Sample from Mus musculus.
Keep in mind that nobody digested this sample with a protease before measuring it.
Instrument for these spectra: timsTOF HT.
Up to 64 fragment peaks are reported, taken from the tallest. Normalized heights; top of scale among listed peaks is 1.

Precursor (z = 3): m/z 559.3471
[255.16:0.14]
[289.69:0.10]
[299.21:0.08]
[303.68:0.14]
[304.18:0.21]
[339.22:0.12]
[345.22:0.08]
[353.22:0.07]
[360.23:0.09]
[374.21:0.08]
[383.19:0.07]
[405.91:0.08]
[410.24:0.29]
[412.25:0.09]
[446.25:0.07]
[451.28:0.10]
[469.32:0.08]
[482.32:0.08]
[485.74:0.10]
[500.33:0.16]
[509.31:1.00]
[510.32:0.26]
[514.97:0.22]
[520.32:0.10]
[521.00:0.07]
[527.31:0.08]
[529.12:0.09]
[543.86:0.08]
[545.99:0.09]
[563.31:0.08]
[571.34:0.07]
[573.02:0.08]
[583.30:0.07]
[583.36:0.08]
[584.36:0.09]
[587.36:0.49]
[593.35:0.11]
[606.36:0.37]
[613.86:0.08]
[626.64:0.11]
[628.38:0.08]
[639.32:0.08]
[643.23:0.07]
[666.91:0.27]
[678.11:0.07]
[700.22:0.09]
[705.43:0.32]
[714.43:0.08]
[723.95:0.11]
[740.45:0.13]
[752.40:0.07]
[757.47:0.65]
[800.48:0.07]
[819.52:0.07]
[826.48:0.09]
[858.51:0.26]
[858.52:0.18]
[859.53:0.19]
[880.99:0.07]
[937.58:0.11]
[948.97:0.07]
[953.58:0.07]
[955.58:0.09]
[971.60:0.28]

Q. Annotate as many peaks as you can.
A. y4 500.33, y5 587.36, y7 757.47, y8 858.51, y9 971.60, y11++ 584.36, y14++ 740.45, b5 509.31, b6 606.36, b7 705.43, y4-H2O 482.32, y9-H2O 953.58, b14-H2O++ 714.43, internal PAIQ 410.24

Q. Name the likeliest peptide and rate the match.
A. VPAIQPVLTGLSRIVN-[-0.9840] 99%

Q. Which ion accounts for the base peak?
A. m/z 509.31 corresponds to b5, i.e. the first 5 residues (VPAIQ), charge 1+.